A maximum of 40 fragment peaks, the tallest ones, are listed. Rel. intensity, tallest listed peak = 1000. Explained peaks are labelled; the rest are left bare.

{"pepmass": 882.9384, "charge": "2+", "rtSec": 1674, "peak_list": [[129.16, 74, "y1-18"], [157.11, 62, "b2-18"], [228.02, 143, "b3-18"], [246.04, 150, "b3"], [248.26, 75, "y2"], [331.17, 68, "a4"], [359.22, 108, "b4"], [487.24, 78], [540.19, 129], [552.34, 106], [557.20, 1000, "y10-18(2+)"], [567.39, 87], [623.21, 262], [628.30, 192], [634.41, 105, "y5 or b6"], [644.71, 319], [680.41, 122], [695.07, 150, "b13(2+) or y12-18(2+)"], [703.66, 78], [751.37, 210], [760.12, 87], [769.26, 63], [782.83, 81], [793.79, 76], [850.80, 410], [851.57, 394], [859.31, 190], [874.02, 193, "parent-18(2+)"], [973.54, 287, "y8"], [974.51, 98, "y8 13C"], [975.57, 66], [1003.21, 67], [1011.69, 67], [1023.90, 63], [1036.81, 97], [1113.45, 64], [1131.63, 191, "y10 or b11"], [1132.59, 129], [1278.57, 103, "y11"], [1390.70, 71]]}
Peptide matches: {"SSAIQM(+15.99)GTPELEKETK": "99%"}
Calculated mass: 1763.8611 Da
Cleavages seen: 5 of 15
Protein match: A-kinase anchor protein 5 (Akap5, D3YVF0)
Location: 213-228
Organism: Mus musculus
Order not fixed by the main ion series: S1-A3, M6-T8, P9-E14, T15-K16

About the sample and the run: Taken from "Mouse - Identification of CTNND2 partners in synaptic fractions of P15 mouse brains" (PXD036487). Source species: Mus musculus. Sample conditions: strain: Swiss; material: brain synaptic membrane fraction; time: postnatal day 15. Enzyme used for proteolysis: trypsin. Mass spectrometer: Orbitrap Fusion. Fragmentation method: HCD. Fragments were measured at unit resolution, so match them within 0.5 m/z.